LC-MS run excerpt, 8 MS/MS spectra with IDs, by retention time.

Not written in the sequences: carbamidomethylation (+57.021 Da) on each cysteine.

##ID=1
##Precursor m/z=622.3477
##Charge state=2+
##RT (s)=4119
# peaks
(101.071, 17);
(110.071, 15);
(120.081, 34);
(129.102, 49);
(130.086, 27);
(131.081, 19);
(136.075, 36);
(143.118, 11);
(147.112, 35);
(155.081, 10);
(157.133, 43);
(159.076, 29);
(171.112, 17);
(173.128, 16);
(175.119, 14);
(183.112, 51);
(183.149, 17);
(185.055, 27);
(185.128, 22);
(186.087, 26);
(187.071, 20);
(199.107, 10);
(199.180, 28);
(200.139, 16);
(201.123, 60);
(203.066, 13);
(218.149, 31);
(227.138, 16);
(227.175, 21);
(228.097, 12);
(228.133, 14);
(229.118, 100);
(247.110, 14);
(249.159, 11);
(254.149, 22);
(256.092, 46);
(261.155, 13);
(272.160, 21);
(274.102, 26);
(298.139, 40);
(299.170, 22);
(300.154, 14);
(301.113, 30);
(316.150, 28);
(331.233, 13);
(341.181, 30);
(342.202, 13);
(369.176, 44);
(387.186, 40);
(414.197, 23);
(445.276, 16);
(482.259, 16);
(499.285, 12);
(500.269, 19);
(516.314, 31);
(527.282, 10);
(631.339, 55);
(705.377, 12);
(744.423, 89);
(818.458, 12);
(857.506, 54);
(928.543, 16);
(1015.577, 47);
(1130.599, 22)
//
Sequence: IDSALLDANLAK, probability 0.99
Elemental formula: C54H94N14O19
Bond coverage: 11 of 11
Observed mass: 1242.681 Da
Order taken from the database: none
Fragment ions: 129.102 [y1-H2O+], 130.086 [y1-NH3+], 131.081 [int. SA-CO], 147.112 [y1+], 157.133 [int. AL-CO], 159.076 [int. SA], 185.055 [int. DS-H2O], 185.128 [int. AL], 186.087 [int. AN], 187.071 [int. DA], 199.180 [int. LL-CO], 200.139 [y2-H2O+], 201.123 [a2+], 203.066 [int. DS], 218.149 [y2+], 227.175 [int. LL], 228.133 [int. NL], 229.118 [b2+], 254.149 [int. SAL-H2O], 256.092 [int. DSA-H2O], 272.160 [int. SAL], 274.102 [int. DSA], 298.139 [b3-H2O+], 299.170 [int. ANL], 300.154 [int. LDA], 301.113 [int. DAN], 316.150 [b3+], 331.233 [y3+], 342.202 [int. LLD], 369.176 [b4-H2O+], 387.186 [b4+], 414.197 [int. LDAN], 445.276 [y4+], 482.259 [b5-H2O+], 499.285 [y5-NH3+], 500.269 [b5+], 516.314 [y5+], 631.339 [y6+], 744.423 [y7+], 857.506 [y8+], 928.543 [y9+], 1015.577 [y10+], 1130.599 [y11+]

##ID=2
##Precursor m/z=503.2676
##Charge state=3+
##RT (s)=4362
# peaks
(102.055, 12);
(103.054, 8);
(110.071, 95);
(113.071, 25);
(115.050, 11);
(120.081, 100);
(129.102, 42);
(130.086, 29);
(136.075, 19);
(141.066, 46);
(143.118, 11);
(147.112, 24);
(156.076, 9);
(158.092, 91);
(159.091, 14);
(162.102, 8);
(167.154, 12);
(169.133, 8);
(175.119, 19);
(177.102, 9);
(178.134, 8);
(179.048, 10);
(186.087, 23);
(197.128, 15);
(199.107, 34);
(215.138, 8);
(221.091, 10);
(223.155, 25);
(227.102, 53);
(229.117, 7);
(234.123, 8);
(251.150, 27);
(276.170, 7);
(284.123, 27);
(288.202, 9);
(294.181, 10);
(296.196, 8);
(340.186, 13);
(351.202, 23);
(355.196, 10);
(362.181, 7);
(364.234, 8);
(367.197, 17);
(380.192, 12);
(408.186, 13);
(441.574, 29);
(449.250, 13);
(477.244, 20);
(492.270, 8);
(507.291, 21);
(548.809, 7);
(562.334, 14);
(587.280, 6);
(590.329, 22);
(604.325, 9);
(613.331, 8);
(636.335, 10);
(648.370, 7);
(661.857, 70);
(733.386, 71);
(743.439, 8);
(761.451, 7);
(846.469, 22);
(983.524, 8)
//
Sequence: NAPELHLPEGVGFK, probability 0.99
Elemental formula: C69H106N18O20
Bond coverage: 11 of 13
Observed mass: 1506.781 Da
Order taken from the database: N1-A2, G10-V11
Fragment ions: 102.055 [Imm-E], 110.071 [Imm-H], 120.081 [Imm-F], 129.102 [y1-H2O+], 130.086 [y1-NH3+], 147.112 [y1+], 158.092 [a2+], 186.087 [b2+], 199.107 [int. PE-CO], 223.155 [int. LH-CO], 227.102 [int. PE], 251.150 [int. LH], 276.170 [y2-H2O+], 284.123 [int. PEG], 294.181 [y2+], 340.186 [int. PEL], 351.202 [y3+], 362.181 [int. ELH-H2O], 364.234 [int. LHL], 367.197 [y7++], 380.192 [int. ELH], 441.574 [y12+++], 477.244 [int. PELH], 492.270 [y9++], 507.291 [y5+], 548.809 [y10++], 587.280 [int. PEGVGF], 590.329 [int. PELHL], 604.325 [y11-H2O++], 613.331 [y11++], 636.335 [y6+], 661.857 [y12++], 733.386 [y7+], 846.469 [y8+], 983.524 [y9+]

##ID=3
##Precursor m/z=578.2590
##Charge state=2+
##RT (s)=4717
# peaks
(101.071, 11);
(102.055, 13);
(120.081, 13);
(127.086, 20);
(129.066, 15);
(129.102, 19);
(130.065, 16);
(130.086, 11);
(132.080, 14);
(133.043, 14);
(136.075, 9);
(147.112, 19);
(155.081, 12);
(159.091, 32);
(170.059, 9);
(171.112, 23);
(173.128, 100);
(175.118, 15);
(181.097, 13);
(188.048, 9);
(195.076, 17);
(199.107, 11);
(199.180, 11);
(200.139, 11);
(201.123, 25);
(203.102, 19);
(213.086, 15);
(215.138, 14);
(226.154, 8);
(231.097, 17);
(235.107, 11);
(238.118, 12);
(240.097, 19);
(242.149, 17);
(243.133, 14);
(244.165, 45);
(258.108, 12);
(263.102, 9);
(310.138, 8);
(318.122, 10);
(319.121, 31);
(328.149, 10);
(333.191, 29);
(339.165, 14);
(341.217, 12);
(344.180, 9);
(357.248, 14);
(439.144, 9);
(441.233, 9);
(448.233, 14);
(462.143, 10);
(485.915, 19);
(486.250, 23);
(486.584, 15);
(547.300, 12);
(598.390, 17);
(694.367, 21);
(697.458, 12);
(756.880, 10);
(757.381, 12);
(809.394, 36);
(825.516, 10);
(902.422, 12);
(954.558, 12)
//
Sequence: CWDFVICR, probability 0.99
Elemental formula: C51H74N14O13S2
Bond coverage: 5 of 7
Species: Brugia malayi
Observed mass: 1154.503 Da
Order taken from the database: C1-W2, I6-C7
Fragment ions: 120.081 [Imm-F], 133.043 [a1+], 159.091 [Imm-W], 175.118 [y1+], 318.122 [y2-NH3+], 319.121 [a2+], 448.233 [y3+], 462.143 [b3+], 547.300 [y4+], 694.367 [y5+], 809.394 [y6+]
Probably co-isolated: SLEQVLQLPK, 2+, precursor 577.84. Ions: 147.112 [y1+], 201.123 [b2+], 244.165 [y2+], 357.248 [y3+], 598.390 [y5+], 697.458 [y6+], 825.516 [y7+], 954.558 [y8+]

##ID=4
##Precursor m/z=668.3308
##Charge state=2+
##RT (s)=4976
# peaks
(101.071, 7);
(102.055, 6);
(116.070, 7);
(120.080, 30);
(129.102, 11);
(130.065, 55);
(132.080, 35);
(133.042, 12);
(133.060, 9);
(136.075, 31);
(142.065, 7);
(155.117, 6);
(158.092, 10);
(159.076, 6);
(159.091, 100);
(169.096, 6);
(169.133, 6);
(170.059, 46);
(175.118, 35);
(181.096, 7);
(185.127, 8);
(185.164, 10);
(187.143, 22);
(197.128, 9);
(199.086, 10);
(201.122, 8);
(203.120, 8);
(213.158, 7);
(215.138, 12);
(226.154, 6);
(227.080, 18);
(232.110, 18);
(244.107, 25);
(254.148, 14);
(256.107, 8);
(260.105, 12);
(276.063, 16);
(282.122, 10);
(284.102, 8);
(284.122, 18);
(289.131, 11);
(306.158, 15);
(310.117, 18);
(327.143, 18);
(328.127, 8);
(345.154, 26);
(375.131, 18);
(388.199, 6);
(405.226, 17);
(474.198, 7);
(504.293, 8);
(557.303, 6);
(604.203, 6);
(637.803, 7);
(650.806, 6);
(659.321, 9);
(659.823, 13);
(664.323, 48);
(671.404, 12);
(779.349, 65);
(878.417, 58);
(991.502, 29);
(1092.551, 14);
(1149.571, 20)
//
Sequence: WGTLVDCVVMR, probability 0.99
Elemental formula: C58H94N16O16S2
Bond coverage: 10 of 10
Observed mass: 1334.647 Da
Order taken from the database: none
Fragment ions: 133.042 [Imm-C(cam)], 158.092 [y1-NH3+], 159.076 [int. GT], 159.091 [Imm-W], 175.118 [y1+], 185.164 [int. LV-CO], 187.143 [int. TL-CO], 197.128 [int. TL-H2O], 213.158 [int. LV], 215.138 [int. TL], 232.110 [int. CV-CO], 244.107 [b2+], 260.105 [int. CV], 276.063 [int. DC], 289.131 [y2-NH3+], 306.158 [y2+], 327.143 [b3-H2O+], 345.154 [b3+], 375.131 [int. VDC], 388.199 [y3-NH3+], 405.226 [y3+], 474.198 [int. VDCV], 504.293 [y4+], 557.303 [b5+], 659.321 [precursor-H2O++], 659.823 [precursor-H2O++ isotope], 664.323 [y5+], 779.349 [y6+], 878.417 [y7+], 991.502 [y8+], 1092.551 [y9+], 1149.571 [y10+]

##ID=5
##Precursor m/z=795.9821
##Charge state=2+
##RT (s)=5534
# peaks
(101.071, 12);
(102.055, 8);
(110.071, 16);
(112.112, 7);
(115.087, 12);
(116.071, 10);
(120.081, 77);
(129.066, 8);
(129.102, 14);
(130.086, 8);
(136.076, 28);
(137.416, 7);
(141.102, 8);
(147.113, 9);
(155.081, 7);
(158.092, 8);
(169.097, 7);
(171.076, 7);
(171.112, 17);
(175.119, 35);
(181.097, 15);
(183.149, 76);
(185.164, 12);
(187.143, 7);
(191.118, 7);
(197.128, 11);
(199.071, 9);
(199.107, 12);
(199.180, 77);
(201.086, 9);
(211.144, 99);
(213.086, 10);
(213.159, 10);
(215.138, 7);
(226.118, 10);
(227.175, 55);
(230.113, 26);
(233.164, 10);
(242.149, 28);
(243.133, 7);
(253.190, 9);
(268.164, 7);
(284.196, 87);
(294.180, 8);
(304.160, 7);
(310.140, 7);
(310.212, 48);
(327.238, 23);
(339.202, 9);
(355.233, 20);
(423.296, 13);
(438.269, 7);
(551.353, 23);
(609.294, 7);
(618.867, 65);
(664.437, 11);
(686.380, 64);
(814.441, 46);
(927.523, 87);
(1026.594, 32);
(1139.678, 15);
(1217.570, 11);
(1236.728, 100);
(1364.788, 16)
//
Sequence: LLGAPLVIQPTLAER, probability 0.99
Elemental formula: C73H127N19O20
Bond coverage: 10 of 14
Observed mass: 1589.950 Da
Order taken from the database: P10-A13
Fragment ions: 101.071 [Imm-Q], 102.055 [Imm-E], 129.066 [int. GA], 141.102 [int. AP-CO], 158.092 [y1-NH3+], 169.097 [int. AP], 171.112 [int. LG], 175.119 [y1+], 181.097 [int. PT-H2O], 183.149 [int. PL-CO], 185.164 [int. LV-CO], 187.143 [int. TL-CO], 197.128 [int. TL-H2O], 199.107 [int. PT], 199.180 [a2+], 201.086 [int. AE], 211.144 [int. PL], 213.159 [int. LV], 215.138 [int. TL], 226.118 [int. QP], 227.175 [b2+], 242.149 [int. IQ], 284.196 [b3+], 304.160 [y2+], 310.212 [int. PLV], 327.238 [a4+], 339.202 [int. IQP], 355.233 [b4+], 423.296 [int. PLVI], 438.269 [int. VIQP], 551.353 [int. PLVIQ], 618.867 [y11++], 664.437 [b7+], 686.380 [y6+], 814.441 [y7+], 927.523 [y8+], 1026.594 [y9+], 1139.678 [y10+], 1236.728 [y11+], 1364.788 [y13+]

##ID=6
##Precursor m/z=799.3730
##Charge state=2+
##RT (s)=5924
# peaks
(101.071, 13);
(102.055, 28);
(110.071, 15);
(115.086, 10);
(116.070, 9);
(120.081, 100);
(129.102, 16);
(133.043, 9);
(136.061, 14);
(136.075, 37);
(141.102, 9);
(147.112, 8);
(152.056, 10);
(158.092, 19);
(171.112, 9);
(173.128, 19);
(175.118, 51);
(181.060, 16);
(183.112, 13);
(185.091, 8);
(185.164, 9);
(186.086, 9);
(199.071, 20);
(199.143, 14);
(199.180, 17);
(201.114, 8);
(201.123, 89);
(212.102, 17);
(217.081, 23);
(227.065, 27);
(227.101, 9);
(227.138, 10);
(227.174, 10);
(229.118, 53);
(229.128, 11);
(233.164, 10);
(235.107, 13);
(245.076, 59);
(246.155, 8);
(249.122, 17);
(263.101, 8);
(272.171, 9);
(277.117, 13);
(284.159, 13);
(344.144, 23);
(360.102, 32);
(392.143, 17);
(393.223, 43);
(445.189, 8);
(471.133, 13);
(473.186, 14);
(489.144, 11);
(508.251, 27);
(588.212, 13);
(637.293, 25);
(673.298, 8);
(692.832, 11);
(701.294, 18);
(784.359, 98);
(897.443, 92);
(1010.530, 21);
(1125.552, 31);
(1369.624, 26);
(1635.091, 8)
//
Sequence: VEDEDIIFEDFAR, probability 0.99
Elemental formula: C71H104N16O26
Bond coverage: 11 of 12
Species: Brugia malayi
Observed mass: 1596.731 Da
Order taken from the database: V1-E2
Fragment ions: 102.055 [Imm-E], 120.081 [Imm-F], 158.092 [y1-NH3+], 175.118 [y1+], 199.180 [int. II-CO], 201.123 [a2+], 217.081 [int. ED-CO], 227.065 [int. ED-H2O], 227.174 [int. II], 229.118 [b2+], 229.128 [y2-NH3+], 235.107 [int. DF-CO], 245.076 [int. ED], 246.155 [y2+], 249.122 [int. FE-CO], 263.101 [int. DF], 277.117 [int. FE], 344.144 [b3+], 360.102 [int. DED], 392.143 [int. FED], 393.223 [y3+], 445.189 [a4+], 473.186 [b4+], 489.144 [int. EDED], 508.251 [y4+], 588.212 [b5+], 637.293 [y5+], 673.298 [a6+], 701.294 [b6+], 784.359 [y6+], 897.443 [y7+], 1010.530 [y8+], 1125.552 [y9+], 1369.624 [y11+]

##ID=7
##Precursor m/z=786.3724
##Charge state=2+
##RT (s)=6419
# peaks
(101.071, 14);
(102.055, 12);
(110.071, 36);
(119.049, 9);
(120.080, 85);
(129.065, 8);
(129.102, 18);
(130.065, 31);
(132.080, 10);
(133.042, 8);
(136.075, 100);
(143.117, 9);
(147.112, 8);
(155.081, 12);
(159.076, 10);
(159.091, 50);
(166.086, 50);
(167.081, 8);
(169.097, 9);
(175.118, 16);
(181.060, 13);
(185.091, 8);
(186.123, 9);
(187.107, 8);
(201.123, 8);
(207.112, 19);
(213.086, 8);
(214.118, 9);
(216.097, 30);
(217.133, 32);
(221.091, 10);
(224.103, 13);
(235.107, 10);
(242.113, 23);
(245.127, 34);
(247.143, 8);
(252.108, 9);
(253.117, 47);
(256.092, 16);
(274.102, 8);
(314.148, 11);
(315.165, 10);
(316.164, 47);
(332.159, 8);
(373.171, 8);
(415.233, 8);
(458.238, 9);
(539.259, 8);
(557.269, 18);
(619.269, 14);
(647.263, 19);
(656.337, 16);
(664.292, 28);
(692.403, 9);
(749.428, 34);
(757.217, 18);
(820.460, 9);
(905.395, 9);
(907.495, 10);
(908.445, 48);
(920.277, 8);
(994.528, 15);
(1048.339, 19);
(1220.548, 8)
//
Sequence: YGETNVPGSPFAVSF, probability 0.90
Elemental formula: C73H102N16O23
Bond coverage: 6 of 14
Observed mass: 1570.730 Da
Order taken from the database: Y1-G2, E3-V6, P7-S9, P10-A12
Fragment ions: 102.055 [Imm-E], 120.080 [Imm-F], 136.075 [Imm-Y], 166.086 [y1+], 221.091 [b2+], 224.103 [int. PGS-H2O], 235.107 [y2-H2O+], 242.113 [int. PGS], 253.117 [y2+], 314.148 [int. SPF-H2O], 315.165 [int. TNV], 316.164 [int. PFA], 332.159 [int. SPF], 415.233 [int. PFAV], 557.269 [int. PGSPFA], 647.263 [b6-NH3+], 664.292 [b6+], 905.395 [b9+], 908.445 [y9+], 1220.548 [b12+]

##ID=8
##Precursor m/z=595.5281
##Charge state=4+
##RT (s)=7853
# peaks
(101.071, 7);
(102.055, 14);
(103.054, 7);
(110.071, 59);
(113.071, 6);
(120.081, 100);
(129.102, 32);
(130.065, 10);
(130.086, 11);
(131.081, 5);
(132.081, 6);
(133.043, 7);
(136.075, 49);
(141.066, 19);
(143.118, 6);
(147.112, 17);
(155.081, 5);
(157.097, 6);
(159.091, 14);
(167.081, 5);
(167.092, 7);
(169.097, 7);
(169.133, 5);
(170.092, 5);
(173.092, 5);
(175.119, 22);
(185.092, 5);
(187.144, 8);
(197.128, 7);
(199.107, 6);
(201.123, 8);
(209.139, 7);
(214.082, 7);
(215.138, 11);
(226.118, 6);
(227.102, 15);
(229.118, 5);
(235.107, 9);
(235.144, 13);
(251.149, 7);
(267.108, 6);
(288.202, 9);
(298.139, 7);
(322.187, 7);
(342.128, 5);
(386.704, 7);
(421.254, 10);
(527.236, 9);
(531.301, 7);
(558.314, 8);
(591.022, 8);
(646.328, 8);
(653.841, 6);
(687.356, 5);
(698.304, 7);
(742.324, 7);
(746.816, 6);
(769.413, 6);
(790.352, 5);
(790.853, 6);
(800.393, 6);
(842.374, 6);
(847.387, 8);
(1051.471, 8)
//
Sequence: VYKDFFPSGSAEGFCEHVFR, probability 0.90
Elemental formula: C110H151N27O31S
Bond coverage: 9 of 19
Species: Brugia malayi
Observed mass: 2378.083 Da
Order taken from the database: V1-F6, P7-S8, G9-E12, G13-F14
Fragment ions: 102.055 [Imm-E], 110.071 [Imm-H], 120.081 [Imm-F], 133.043 [Imm-C(cam)], 136.075 [Imm-Y], 157.097 [int. PS-CO], 167.081 [int. PS-H2O], 175.119 [y1+], 185.092 [int. PS], 235.144 [a2+], 267.108 [int. EH], 322.187 [y2+], 421.254 [y3+], 527.236 [y14+++], 558.314 [y4+], 591.022 [precursor-H2O++++], 687.356 [y5+], 698.304 [y12++], 790.352 [y14++], 790.853 [y14++ isotope], 800.393 [b6+], 847.387 [y6+], 1051.471 [y8+]

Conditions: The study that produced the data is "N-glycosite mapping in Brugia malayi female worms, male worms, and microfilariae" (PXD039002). The sample comes from Brugia malayi. Protein cleavage by trypsin. How were the spectra acquired? On Q Exactive, using HCD.